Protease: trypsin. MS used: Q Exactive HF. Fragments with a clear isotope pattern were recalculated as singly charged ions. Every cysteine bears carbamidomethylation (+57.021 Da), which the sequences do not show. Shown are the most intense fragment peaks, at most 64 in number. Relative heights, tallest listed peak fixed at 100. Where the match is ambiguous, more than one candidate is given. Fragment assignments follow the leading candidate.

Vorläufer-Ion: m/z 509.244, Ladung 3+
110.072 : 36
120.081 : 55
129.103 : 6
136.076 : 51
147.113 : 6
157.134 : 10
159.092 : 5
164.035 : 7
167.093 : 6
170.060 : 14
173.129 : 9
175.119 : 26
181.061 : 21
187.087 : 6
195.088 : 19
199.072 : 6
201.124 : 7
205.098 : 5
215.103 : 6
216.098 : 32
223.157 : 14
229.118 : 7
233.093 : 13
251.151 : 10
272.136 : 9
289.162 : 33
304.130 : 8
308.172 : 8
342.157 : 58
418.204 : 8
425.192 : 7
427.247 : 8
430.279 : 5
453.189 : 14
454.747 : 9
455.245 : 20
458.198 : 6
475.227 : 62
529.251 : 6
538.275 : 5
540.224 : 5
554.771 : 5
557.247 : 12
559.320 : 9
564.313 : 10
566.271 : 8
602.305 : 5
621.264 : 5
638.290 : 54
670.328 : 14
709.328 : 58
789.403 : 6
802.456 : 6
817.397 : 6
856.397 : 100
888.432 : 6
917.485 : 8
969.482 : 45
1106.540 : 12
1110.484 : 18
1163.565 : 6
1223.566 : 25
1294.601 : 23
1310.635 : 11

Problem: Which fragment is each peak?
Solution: H immonium = 110.072, F immonium = 120.081, Y immonium = 136.076, internal GH-CO = 167.093, y1 = 175.119, internal GH = 195.088, b2-NH3 = 199.072, internal FG = 205.098, b2 = 216.098, internal HI-CO = 223.157, internal HI = 251.151, y2-NH3 = 272.136, y2 = 289.162, internal GHI = 308.172, internal FGH = 342.157, y3 = 418.204, y4-NH3 = 458.198, y4 = 475.227, a5 = 529.251, b5-NH3 = 540.224, b5 = 557.247, y5-NH3 = 621.264, y5 = 638.290, b6 = 670.328, y6 = 709.328, a7 = 789.403, b7 = 817.397, y7 = 856.397, b8 = 888.432, y8 = 969.482, y9 = 1106.540, y10 = 1163.565, y11 = 1310.635

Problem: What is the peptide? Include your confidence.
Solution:
1. SQFGHIFAYGENR [almost certain]

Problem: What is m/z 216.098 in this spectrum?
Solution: The m/z 216.098 peak is b2, meaning the first 2 residues (SQ), charge 1+.

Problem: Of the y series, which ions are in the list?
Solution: y1, y2, y3, y4, y5, y6, y7, y8, y9, y10 and y11.

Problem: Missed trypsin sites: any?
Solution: Count: 0.

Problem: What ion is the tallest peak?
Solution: Peak at m/z 856.397, assigned y7: the last 7 residues (FAYGENR), charge 1+.